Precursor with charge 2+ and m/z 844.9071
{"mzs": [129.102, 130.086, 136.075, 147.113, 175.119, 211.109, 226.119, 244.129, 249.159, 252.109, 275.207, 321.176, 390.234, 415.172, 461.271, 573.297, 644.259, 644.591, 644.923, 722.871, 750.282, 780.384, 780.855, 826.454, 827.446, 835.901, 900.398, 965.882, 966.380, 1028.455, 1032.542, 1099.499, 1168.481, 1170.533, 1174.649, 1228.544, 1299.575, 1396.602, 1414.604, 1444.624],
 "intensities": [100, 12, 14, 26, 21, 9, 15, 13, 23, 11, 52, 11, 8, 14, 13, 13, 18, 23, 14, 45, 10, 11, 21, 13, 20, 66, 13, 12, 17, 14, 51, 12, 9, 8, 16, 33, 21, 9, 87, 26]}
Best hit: EN(deam)AIDRAEQAEADKK
Assignment confidence: weak, 50%
Runners-up: EN(deam)ALDRAEQAEADKK (weak, 50%)
Measured neutral mass: 1687.800 Da
Fragment matches under the best match:
y1 147.113
y2 275.207
y3 390.234
y4 461.271
y10 2+ 573.297
y13 2+ 722.871
y14 2+ 780.384
b8 900.398
b9 1028.455
b10 1099.499
b11 1228.544
b12 1299.575
b13 1414.604
y1-H2O 129.102
y1-NH3 130.086
b13-H2O 1396.602
p-H2O 2+ 835.901
int(DK) 244.129

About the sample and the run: The specimen is from Homo sapiens. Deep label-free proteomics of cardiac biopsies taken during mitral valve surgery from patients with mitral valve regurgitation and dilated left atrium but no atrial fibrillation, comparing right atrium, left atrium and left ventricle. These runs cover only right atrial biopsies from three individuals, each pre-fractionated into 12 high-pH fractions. Sample conditions: material: right atrium biopsy; clinical group: mitral valve regurgitation; fraction: 4. The proteins underwent trypsin digestion. Setup: Q Exactive, HCD.